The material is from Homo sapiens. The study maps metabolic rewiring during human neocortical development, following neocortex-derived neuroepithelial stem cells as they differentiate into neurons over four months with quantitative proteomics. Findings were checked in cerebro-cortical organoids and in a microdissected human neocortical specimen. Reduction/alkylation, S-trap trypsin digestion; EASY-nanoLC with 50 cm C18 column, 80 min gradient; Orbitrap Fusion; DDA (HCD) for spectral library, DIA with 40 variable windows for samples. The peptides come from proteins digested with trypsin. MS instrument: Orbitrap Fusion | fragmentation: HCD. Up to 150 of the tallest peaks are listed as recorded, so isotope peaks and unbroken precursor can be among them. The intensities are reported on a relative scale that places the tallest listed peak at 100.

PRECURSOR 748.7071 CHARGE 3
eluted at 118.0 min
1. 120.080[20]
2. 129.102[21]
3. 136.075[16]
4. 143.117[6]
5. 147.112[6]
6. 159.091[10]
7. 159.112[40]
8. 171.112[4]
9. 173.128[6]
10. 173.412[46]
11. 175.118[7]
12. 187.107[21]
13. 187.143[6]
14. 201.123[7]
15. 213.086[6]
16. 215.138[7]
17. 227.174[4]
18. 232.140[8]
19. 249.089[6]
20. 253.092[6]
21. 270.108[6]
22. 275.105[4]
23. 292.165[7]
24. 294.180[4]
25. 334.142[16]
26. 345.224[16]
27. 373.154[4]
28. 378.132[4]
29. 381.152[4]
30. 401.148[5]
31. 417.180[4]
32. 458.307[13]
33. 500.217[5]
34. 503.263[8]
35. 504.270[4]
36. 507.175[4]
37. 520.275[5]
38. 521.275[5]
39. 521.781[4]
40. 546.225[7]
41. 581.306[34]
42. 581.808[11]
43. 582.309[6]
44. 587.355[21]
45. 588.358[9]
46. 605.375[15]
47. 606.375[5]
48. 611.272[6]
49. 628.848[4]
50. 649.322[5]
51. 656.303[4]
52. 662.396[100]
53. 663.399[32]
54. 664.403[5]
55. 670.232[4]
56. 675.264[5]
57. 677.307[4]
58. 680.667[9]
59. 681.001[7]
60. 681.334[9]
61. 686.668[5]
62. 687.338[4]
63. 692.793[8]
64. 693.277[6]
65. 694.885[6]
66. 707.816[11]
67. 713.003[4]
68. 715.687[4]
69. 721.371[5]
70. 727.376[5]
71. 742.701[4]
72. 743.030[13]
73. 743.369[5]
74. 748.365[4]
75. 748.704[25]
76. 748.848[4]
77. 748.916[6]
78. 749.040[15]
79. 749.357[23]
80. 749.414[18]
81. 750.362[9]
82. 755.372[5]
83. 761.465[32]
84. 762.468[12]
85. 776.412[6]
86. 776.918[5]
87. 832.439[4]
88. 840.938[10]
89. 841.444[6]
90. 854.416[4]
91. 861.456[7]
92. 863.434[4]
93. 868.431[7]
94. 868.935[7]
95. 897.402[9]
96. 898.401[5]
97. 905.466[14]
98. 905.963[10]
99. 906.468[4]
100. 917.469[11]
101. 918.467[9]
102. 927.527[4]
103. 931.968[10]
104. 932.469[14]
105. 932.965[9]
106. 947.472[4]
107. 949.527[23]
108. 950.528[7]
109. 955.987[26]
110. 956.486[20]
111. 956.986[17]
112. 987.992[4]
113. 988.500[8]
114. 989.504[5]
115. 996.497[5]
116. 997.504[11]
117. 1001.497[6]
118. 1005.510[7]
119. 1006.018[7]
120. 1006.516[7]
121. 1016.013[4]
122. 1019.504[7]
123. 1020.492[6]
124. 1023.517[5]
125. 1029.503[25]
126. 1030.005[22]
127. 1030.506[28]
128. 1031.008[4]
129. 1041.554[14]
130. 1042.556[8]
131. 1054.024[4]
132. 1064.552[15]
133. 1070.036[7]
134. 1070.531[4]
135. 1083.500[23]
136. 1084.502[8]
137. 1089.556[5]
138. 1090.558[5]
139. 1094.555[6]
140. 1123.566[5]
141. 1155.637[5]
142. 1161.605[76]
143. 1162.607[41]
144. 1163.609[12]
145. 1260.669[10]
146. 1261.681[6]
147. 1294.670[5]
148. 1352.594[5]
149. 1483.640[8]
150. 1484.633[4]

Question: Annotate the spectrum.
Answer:
y1 +R	175.12
y2 +G	232.14
y3 +I	345.22
y4 +I	458.31
y5 +F	605.38
y6 +G	662.40
y7 +V	761.47
y9 +GM	949.53
y10 +D	1064.55
y11 +P	1161.61
y11^2+	581.31
y12 +V	1260.67
y13^2+ +K	694.89
y14^2+ +Y	776.41
y15^2+ +E	840.94
y16^2+ +E	905.47
y17^2+ +T	955.99
y18^2+ +M[Oxidation]	1029.50
y18^3+	686.67
b2 +SV	187.11
b3 +M[Oxidation]	334.14
b6 +TEE	693.28
b9 +YKV	1083.50
b12 +PDG	1352.59
b13 +M	1483.64
y17-NH3^2+	947.47
y18-CH4SO^2+	997.50
y18-H2O^2+	1020.49
y19-H2O^2+	1070.04
b4-H2O	417.18
b5-H2O	546.23
b6-H2O	675.26
b9-CH4SO	1019.50
a2	159.11
prec-CH4SO^3+	727.38
prec-H2O^3+	742.70
prec-NH3^3+	743.03
prec^3+	748.70
internal IG-CO	143.12
internal IG	171.11
internal PD	213.09
internal II	227.17
internal M[Oxidation]T	249.09
internal PDG	270.11
internal YK	292.17
internal M[Oxidation]TE	378.13
internal PDGM	401.15
internal PDGMV	500.22
internal M[Oxidation]TEE	507.18
internal EYKV	520.28
F immonium	120.08
Y immonium	136.08
y11^2+ isotope	581.81
y11^2+ 2nd isotope	582.31
y5 isotope	606.38
y6 isotope	663.40
y6 2nd isotope	664.40
prec-NH3^3+ isotope	743.37
prec^3+ isotope	749.04
y7 isotope	762.47
y14^2+ isotope	776.92
y15^2+ isotope	841.44
y16^2+ isotope	905.96
y16^2+ 2nd isotope	906.47
y9 isotope	950.53
y17^2+ isotope	956.49
y17^2+ 2nd isotope	956.99
y18^2+ isotope	1030.01
y18^2+ 2nd isotope	1030.51
y18^2+ 3rd isotope	1031.01
y19-H2O^2+ isotope	1070.53
b9 isotope	1084.50
y11 isotope	1162.61
y11 2nd isotope	1163.61
y12 isotope	1261.68
b13 isotope	1484.63

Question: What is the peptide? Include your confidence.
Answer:
#1 SVM[Oxidation]TEEYKVPDGMVGFIIGR: confident, 99%
Likely also present: VSLERLDLDLTADSQPPVFK (3+), giving y1 147.11, y2 294.18, y5 587.36, y8 917.47, y9 988.50, b9 1041.55, y10 1089.56